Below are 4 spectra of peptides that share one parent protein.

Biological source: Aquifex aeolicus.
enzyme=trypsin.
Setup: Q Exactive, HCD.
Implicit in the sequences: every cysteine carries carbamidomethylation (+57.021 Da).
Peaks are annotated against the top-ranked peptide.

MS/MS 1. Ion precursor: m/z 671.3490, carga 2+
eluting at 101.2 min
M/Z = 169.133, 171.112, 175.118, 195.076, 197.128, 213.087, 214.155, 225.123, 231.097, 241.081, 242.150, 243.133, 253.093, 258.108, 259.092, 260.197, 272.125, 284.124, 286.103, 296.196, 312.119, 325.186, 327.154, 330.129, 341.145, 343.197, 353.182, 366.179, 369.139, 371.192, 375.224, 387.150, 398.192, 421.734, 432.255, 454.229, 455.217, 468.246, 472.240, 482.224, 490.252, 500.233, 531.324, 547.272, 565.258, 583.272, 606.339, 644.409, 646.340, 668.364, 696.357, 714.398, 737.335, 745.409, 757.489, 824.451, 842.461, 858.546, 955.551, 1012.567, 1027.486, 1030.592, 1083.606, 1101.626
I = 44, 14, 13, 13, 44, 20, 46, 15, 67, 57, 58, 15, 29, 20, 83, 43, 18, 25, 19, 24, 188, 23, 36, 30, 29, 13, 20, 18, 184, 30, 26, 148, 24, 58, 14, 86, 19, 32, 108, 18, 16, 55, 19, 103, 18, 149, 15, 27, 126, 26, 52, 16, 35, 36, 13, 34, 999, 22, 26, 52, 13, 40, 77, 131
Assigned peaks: 260.197 y2, 375.224 y3, 490.252 y4, 547.272 y5, 646.340 y6, 745.409 y7, 842.461 y8, 421.734 y8(2+), 955.551 y9, 1012.567 y10, 1083.606 y11, 259.092 b2, 330.129 b3, 387.150 b4, 500.233 b5, 696.357 b7, 472.240 y4-18, 824.451 y8-18, 241.081 b2-18, 312.119 b3-18, 369.139 b4-18, 482.224 b5-18, 231.097 a2, 668.364 a7, 169.133 internal PV-28, 171.112 internal GI, 197.128 internal PV, 242.150 internal AGI, 258.108 internal EAG, 272.125 internal VGD, 296.196 internal PVV, 371.192 internal EAGI, 468.246 internal PVVGD, 583.272 internal PVVGDD
Sequence: EEAGIPVVGDDIK (confident)

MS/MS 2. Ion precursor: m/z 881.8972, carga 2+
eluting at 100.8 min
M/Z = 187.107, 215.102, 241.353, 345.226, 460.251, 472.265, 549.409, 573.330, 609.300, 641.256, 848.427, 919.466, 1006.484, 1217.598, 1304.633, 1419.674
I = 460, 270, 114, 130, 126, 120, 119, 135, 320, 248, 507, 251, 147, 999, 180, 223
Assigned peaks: 345.226 y3, 460.251 y4, 573.330 y5, 848.427 y8, 919.466 y9, 1006.484 y10, 1217.598 y12, 609.300 y12(2+), 1304.633 y13, 1419.674 y14, 215.102 b2, 187.107 a2
Sequence: DVEDSPNSAGSMIDAVR (confident)

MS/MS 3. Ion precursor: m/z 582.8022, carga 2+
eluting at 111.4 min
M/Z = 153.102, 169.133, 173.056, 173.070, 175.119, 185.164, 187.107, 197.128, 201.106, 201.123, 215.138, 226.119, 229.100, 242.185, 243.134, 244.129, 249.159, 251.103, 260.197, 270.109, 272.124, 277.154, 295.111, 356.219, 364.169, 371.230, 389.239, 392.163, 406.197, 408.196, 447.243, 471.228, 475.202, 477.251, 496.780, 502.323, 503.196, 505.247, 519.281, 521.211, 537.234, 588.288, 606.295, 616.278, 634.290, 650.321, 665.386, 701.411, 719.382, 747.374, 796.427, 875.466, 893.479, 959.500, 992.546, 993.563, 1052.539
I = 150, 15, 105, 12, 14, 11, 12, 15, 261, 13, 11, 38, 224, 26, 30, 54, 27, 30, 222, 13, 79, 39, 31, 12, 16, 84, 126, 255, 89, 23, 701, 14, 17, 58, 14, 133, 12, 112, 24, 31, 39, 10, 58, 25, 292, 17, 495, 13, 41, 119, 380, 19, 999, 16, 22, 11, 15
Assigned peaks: 260.197 y2, 389.239 y3, 502.323 y4, 665.386 y5, 796.427 y6, 893.479 y7, 447.243 y7(2+), 992.546 y8, 496.780 y8(2+), 173.056 b2, 272.124 b3, 242.185 y2-18, 371.230 y3-18, 875.466 y7-18, 244.129 a3, 169.133 internal VP-28, 197.128 internal VP, 201.106 internal PM-28, 215.138 internal IE-28, 229.100 internal PM, 243.134 internal IE, 249.159 internal YI-28, 277.154 internal YI, 295.111 internal MY, 356.219 internal IEL, 392.163 internal PMY, 406.197 internal YIE, 408.196 internal MYI, 505.247 internal PMYI, 519.281 internal YIEL, 537.234 internal MYIE, 634.290 internal PMYIE, 747.374 internal PMYIEL
Sequence: GDVPMYIELK (confident)

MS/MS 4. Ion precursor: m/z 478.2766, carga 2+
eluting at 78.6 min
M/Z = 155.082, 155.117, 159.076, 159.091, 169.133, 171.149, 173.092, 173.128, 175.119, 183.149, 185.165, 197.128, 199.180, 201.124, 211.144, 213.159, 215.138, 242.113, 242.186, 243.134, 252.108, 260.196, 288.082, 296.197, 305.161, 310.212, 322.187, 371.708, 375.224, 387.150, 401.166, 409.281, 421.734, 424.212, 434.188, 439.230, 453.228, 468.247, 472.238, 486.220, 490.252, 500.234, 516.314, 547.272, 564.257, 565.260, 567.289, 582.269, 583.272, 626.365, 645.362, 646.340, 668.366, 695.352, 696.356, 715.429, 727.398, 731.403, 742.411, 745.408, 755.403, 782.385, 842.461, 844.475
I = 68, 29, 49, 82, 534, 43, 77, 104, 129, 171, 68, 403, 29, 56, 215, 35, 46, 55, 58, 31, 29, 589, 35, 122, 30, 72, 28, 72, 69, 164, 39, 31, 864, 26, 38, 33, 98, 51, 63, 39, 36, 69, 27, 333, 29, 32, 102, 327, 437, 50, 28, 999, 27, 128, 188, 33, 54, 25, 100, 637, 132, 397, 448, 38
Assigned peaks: 260.196 y2, 375.224 y3, 490.252 y4, 547.272 y5, 646.340 y6, 745.408 y7, 842.461 y8, 421.734 y8(2+), 211.144 b2, 310.212 b3, 409.281 b4, 696.356 b7, 242.186 y2-18, 472.238 y4-18, 727.398 y7-18, 183.149 a2, 169.133 internal PV-28, 197.128 internal PV, 288.082 internal GDD, 296.197 internal PVV, 387.150 internal VGDD, 401.166 internal GDDI, 468.247 internal PVVGD, 583.272 internal PVVGDD
Sequence: IPVVGDDIK (confident)

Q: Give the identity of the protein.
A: Myo-inositol-1-phosphate synthase GAPDH-like domain-containing protein (aq_1763, O67641).

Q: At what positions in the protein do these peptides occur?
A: EEAGIPVVGDDIK (180-192), IPVVGDDIK (184-192), GDVPMYIELK (289-298), DVEDSPNSAGSMIDAVR (300-316).

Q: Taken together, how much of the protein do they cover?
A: They account for 40 of the protein's 364 residues (11%).